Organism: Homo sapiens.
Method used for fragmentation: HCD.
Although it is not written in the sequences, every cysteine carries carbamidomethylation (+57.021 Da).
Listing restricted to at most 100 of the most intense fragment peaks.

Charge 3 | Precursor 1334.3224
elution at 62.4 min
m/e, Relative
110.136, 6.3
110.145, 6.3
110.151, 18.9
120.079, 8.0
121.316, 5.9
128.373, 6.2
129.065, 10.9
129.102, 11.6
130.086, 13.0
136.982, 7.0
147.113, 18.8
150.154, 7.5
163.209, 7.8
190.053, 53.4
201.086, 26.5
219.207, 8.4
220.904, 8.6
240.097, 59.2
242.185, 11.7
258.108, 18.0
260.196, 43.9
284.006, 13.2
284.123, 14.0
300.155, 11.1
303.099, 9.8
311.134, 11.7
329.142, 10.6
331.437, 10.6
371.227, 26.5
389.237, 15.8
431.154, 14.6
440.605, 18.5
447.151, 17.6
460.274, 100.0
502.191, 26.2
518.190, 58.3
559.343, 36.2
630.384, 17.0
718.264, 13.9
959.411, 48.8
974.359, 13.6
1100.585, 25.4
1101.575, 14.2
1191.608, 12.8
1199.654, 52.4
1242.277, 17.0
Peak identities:
460.274	y4+
240.097	int EQ-H2O
518.190	b4+
190.053	b1+
1199.654	y11+
959.411	b8+
260.196	y2+
559.343	y5+
201.086	int AE
371.227	y3-H2O+
1100.585	y10+
147.113	y1+
258.108	int EQ
447.151	b3+
630.384	y6+
389.237	y3+
284.123	int PGE
718.264	b6+
130.086	y1-NH3+
242.185	y2-H2O+
311.134	int EQA-H2O
129.102	y1-H2O+
300.155	int VAE
329.142	int EQA
120.079	immonium F
Interpretation: (+42.01)-M(+15.99)EQAEAQLAELDLLASMFPGENELIVNDQLAVAELK (0.90)
Theoretical neutral mass: 3999.9697 Da | From protein: RWD domain-containing protein 2B (RWDD2B, P57060) | Taxon: Homo sapiens | Observed mass: 3999.945 Da | Residues whose order the peaks leave open: E2-Q3, E5-A6, Q7-L8, A9-I25, N27-L30